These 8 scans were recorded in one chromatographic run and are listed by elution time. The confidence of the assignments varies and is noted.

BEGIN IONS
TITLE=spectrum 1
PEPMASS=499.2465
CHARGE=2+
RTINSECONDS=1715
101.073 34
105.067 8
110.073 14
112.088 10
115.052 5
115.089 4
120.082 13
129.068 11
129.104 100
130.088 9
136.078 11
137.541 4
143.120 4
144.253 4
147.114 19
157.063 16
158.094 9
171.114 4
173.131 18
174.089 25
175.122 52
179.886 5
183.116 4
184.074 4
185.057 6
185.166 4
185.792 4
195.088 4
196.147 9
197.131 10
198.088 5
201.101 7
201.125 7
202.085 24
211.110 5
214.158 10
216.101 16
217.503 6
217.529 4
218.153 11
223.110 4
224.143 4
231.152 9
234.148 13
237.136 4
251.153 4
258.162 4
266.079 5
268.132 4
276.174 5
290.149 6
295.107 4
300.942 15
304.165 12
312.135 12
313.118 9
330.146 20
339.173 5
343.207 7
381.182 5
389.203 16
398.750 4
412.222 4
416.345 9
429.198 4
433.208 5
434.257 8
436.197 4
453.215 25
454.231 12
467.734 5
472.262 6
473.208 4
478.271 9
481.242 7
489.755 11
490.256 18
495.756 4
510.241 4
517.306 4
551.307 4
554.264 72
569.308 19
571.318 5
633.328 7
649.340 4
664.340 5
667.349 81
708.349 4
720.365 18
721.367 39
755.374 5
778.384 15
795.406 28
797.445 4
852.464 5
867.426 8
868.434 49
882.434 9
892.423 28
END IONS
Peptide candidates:
#1 NSQLTYDR via the M+1 peak 0.99
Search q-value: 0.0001
Observed mass: 996.478 Da (M+1 peak)
Marked peaks:
- y5, 667.349
- y4, 554.264
- y1, 175.122
- imm. Q, 101.073
- y6, 795.406
- y3, 453.215
- a2, 174.089
- b2, 202.085
- b3, 330.146
- y6-H2O²⁺, 389.203
- y6-NH3, 778.384
- b3-H2O, 312.135
- imm. Y, 136.078
- imm. R-NH3, 112.088
- b3-NH3, 313.118
- y7, 882.434
- y1-NH3, 158.094
- y2, 290.149
- b2-NH3, 185.057
- y7-NH3²⁺, 433.208
- y5-H2O, 649.340
- b2-H2O, 184.074

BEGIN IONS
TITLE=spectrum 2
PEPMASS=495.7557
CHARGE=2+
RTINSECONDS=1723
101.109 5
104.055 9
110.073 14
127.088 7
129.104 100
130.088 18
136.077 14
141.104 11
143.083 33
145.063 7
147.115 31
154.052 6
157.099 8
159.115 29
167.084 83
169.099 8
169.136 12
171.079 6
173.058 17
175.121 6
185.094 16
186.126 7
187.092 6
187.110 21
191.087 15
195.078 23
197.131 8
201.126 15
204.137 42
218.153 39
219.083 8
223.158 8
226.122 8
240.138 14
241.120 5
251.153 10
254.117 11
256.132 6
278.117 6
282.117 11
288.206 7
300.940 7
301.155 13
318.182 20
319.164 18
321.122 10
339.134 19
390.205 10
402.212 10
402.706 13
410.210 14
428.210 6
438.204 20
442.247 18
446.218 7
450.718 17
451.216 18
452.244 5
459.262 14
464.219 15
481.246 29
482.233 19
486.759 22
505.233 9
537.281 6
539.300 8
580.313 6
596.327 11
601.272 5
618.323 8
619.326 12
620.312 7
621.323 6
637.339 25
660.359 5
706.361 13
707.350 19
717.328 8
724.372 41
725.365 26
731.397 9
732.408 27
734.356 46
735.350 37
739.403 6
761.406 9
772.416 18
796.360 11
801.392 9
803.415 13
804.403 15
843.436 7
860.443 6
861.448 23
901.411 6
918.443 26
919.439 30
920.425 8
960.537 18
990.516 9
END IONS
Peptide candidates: no peptide assigned
Observed mass: 989.497 Da

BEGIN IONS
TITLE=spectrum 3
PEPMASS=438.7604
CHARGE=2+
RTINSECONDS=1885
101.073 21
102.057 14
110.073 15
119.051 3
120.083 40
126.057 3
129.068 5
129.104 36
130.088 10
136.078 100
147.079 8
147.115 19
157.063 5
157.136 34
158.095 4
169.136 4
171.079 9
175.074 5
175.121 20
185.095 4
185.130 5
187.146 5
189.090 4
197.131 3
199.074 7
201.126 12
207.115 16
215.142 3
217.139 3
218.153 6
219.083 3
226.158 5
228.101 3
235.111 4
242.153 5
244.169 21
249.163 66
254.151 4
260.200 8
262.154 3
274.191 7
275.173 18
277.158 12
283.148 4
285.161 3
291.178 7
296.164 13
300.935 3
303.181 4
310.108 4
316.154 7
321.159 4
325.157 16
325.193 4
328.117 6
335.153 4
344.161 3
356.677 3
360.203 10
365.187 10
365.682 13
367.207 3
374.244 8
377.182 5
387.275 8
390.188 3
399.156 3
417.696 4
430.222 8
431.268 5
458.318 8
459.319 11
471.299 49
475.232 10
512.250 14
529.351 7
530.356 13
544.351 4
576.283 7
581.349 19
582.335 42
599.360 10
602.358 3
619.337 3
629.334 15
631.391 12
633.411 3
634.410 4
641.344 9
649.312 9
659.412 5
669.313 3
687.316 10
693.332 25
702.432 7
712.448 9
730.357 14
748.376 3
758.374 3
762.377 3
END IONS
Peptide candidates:
#1 YLQPVGAK via the M+1 peak 0.99
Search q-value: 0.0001
Observed mass: 875.506 Da (M+1 peak)
Marked peaks:
- imm. Y, 136.078
- a2, 249.163
- y5, 471.299
- y6-NH3, 582.335
- y1-H2O, 129.104
- imm. Q, 101.073
- y1, 147.115
- y3, 275.173
- y2-NH3, 201.126
- b2, 277.158
- y6, 599.360
- y1-NH3, 130.088
- y7, 712.448
- b6-NH3, 641.344
- y4, 374.244
- y2, 218.153
- internal PVG, 254.151
- internal QPV, 325.193

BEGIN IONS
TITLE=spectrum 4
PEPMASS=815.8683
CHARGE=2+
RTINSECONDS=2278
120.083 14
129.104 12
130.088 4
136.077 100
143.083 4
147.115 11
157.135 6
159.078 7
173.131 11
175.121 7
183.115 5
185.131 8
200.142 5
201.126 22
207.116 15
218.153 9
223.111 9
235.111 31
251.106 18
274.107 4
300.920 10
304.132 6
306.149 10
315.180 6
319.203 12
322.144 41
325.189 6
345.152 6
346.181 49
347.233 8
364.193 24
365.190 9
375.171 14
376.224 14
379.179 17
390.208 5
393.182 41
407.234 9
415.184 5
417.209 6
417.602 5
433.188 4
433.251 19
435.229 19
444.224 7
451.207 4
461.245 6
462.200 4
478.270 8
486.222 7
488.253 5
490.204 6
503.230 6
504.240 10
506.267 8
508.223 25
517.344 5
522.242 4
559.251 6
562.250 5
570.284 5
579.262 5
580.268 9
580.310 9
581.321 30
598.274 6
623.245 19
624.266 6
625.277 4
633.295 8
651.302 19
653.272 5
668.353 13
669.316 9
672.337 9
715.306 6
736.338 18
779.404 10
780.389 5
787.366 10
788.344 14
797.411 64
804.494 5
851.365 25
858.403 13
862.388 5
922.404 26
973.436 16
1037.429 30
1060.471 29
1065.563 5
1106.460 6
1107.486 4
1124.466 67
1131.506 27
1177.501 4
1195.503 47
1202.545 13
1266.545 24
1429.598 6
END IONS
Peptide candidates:
#1 ISYAASDADLDEGM(ox)R via the M+1 peak 0.99
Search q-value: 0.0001
Observed mass: 1629.722 Da (M+1 peak)
Marked peaks:
- imm. Y, 136.077
- y10, 1124.466
- b3-H2O, 346.181
- y11, 1195.503
- internal SYA, 322.144
- internal SYAA, 393.182
- internal YA, 235.111
- y9, 1037.429
- y10-CH4SO, 1060.471
- y11-CH4SO, 1131.506
- y8, 922.404
- y4, 508.223
- y7, 851.365
- y12, 1266.545
- b3, 364.193
- b2, 201.126
- b4, 435.229
- internal SY, 251.106
- y6, 736.338
- y3, 379.179
- y9-CH4SO, 973.436
- internal YA-CO, 207.116
- y8-CH4SO, 858.403
- y12-CH4SO, 1202.545
- a2, 173.131
- y7-CH4SO, 787.366
- internal YAA, 306.149
- a4, 407.234
- internal SY-CO, 223.111
- y6-CH4SO, 672.337
- b5, 506.267
- a5, 478.270
- y1, 175.121
- internal AS, 159.078
- y4-CH4SO, 444.224
- y13²⁺, 715.306
- internal SYA-H2O, 304.132
- y10-H2O, 1106.460
- y13, 1429.598
- y5-CH4SO, 559.251
- y3-CH4SO, 315.180
- b2-H2O, 183.115
- b5-H2O, 488.253
- internal DADL, 415.184
- internal AA, 143.083
- internal ASD, 274.107
- y11-H2O, 1177.501

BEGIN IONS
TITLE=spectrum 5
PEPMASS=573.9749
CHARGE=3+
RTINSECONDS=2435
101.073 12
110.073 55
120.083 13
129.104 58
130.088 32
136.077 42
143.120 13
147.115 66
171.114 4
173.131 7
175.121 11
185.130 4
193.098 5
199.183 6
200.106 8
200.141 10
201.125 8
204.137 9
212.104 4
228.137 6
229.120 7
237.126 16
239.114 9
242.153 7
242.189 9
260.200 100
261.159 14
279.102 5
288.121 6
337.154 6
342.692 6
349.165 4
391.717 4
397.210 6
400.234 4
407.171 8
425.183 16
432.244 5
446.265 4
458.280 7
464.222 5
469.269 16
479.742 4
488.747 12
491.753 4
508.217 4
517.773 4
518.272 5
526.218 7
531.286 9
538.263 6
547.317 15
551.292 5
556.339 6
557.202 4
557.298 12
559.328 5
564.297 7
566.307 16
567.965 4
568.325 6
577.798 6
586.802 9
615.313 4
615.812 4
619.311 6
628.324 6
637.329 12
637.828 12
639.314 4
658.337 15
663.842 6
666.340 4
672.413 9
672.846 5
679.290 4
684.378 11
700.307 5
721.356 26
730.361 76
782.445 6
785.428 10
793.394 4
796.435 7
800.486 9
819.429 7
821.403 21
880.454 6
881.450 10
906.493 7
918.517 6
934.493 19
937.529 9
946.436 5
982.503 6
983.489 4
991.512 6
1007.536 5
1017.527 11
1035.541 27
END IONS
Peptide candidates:
#1 GAFRPEYLTHTADIK via the M+1 peak 0.99
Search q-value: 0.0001
Observed mass: 1718.903 Da (M+1 peak)
Marked peaks:
- y2, 260.200
- b13²⁺, 730.361
- y1, 147.115
- y1-H2O, 129.104
- imm. H, 110.073
- imm. Y, 136.077
- y1-NH3, 130.088
- b9, 1035.541
- b13-H2O²⁺, 721.356
- b7, 821.403
- b8, 934.493
- internal HTAD, 425.183
- b6, 658.337
- y5, 547.317
- imm. F, 120.083
- a2, 101.073
- b11²⁺+i, 637.828
- b11²⁺, 637.329
- y6, 684.378
- b9-H2O, 1017.527
- y7, 785.428
- y9²⁺, 531.286
- b10²⁺, 586.802
- y2-H2O, 242.189
- internal DI-CO, 201.125
- a8, 906.493
- internal DI, 229.120
- internal TAD, 288.121
- y6²⁺, 342.692
- b12-H2O²⁺, 663.842
- b11-H2O²⁺, 628.324
- b10-H2O²⁺, 577.798
- b4, 432.244
- b9²⁺, 518.272
- b12²⁺, 672.846
- precursor-NH3³⁺, 567.965
- y4, 446.265

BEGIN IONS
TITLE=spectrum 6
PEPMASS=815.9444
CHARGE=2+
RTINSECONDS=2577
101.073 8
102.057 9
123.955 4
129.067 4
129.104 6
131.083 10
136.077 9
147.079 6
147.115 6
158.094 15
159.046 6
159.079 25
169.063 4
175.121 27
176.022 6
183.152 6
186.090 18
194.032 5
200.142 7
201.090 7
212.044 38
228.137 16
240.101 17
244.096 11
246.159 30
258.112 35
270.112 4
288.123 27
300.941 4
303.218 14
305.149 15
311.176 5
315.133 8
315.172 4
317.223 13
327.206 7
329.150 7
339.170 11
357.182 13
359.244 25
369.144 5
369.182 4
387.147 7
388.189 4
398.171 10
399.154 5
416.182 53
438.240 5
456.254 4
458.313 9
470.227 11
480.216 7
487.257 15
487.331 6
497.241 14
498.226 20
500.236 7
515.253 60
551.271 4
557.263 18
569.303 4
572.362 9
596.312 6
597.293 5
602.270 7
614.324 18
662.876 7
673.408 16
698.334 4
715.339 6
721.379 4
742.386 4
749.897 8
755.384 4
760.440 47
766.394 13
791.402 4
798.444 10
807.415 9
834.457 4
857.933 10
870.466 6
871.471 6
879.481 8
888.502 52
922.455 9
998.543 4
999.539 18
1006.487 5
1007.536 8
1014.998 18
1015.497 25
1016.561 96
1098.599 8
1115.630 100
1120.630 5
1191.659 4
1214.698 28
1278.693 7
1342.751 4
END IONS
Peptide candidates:
#1 SAEQVVQQSTNVIAR via the M+1 peak 0.99
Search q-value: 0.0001
Observed mass: 1629.874 Da (M+1 peak)
Marked peaks:
- y10, 1115.630
- y9, 1016.561
- b5, 515.253
- b4, 416.182
- y8, 888.502
- y7, 760.440
- internal EQ, 258.112
- y2, 246.159
- y11, 1214.698
- b3, 288.123
- y1, 175.121
- b2, 159.079
- y3, 359.244
- b5-NH3, 498.226
- y9-NH3, 999.539
- b6, 614.324
- internal EQ-H2O, 240.101
- internal QV, 228.137
- y6, 673.408
- y1-NH3, 158.094
- a5, 487.257
- b5-H2O, 497.241
- internal EQV, 357.182
- internal EQV-H2O, 339.170
- b4-H2O, 398.171
- a2, 131.083
- y5, 572.362
- imm. E, 102.057
- y4, 458.313
- y10-NH3, 1098.599
- imm. Q, 101.073
- internal QVV, 327.206
- internal AEQ, 329.150
- internal QV-CO, 200.142
- y12-H2O²⁺, 662.876
- internal AE, 201.090
- b6-H2O, 596.312
- y8-NH3, 871.471
- b6-NH3, 597.293
- b4-NH3, 399.154
- a4, 388.189
- b7, 742.386
- internal EQVV, 456.254
- y12, 1342.751
- b3-H2O, 270.112
- y9-H2O, 998.543
- internal TNV, 315.172

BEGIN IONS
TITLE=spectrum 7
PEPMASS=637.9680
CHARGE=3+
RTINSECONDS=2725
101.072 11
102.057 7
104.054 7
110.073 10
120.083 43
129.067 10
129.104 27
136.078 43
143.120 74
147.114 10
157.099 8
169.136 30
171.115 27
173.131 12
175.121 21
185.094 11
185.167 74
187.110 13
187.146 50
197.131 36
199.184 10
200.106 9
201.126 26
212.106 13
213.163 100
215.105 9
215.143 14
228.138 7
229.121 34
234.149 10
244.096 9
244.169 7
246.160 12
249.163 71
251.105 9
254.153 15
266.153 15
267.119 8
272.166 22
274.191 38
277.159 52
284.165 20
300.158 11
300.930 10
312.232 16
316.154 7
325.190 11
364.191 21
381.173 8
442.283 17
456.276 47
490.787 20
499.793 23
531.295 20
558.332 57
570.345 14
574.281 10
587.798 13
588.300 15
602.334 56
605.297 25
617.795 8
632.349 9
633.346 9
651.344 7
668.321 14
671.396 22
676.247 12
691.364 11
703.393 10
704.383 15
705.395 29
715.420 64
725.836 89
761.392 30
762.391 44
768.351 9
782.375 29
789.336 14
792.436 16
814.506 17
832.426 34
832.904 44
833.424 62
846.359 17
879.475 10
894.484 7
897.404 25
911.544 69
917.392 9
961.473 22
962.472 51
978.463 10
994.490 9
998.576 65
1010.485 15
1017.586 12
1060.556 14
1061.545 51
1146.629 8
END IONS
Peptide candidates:
#1 M(ox)FHEDIGADSSFPNLSK via the M+1 peak 0.70
#2 MFH(ox)EDIGADSSFPNLSK via the M+1 peak 0.20
These differ only in where the modification sits.
Observed mass: 1910.882 Da (M+1 peak)
Marked peaks, taking the likeliest candidate:
- y5, 558.332
- imm. F, 120.083
- y6, 705.395
- y1-H2O, 129.104
- b7, 846.359
- y7, 792.436
- b6, 789.336
- b5, 676.247
- y1, 147.114
- y2, 234.149
- imm. H, 110.073
- y8, 879.475
- y9, 994.490
- b8, 917.392
- a2, 267.119
- imm. M, 104.054
- imm. E, 102.057

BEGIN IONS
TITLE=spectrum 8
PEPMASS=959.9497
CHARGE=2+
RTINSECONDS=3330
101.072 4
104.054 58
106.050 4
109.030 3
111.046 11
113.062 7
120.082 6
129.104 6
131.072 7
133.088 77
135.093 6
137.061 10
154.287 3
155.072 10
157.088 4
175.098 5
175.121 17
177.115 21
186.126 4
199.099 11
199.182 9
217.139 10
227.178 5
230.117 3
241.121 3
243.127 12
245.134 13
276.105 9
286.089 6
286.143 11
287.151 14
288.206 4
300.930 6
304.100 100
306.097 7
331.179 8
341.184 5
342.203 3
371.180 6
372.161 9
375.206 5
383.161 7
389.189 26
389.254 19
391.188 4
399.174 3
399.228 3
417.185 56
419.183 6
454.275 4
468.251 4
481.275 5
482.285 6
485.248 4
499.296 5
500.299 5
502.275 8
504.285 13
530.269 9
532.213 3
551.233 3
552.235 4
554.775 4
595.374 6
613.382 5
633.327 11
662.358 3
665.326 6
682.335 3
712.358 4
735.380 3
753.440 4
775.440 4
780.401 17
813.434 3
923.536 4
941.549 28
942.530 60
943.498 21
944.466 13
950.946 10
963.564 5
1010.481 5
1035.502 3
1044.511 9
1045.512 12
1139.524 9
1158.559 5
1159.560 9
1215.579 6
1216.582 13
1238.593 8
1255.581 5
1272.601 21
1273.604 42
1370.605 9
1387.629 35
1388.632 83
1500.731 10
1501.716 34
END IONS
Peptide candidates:
#1 GDMLIDGGNTYFEDTIR via the M+2 peak 0.95
#2 GDMLIDGGN(deam)TYFEDTIR via the M+1 peak 0.05
Deamidation and a 13C precursor both add about 1 Da.
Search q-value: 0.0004
Observed mass: 1917.885 Da (M+2 peak)
Marked peaks, taking the likeliest candidate:
- b3, 304.100
- y12+i, 1388.632
- imm. M, 104.054
- b4, 417.185
- y11+i, 1273.604
- y12, 1387.629
- a4, 389.189
- y11, 1272.601
- y3, 389.254
- y6, 780.401
- y1, 175.121
- y10+i, 1216.582
- y4, 504.285
- y8+i, 1045.512
- internal IDG, 286.143
- y5, 633.327
- y9+i, 1159.560
- y8, 1044.511
- a3, 276.105
- b5, 530.269
- y12-NH3, 1370.605
- a5, 502.275
- b3-H2O, 286.089
- imm. F, 120.082
- y10, 1215.579
- y9, 1158.559
- y11-NH3, 1255.581
- y2, 288.206
- b4-H2O, 399.174
- internal LIDG, 399.228

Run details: Conditions of this sample: material: bacterial cells; medium: meat simulation medium; time: exponential growth phase. The protein sample was treated with trypsin for digestion. Run on Q Exactive HF-X, fragmented with HCD.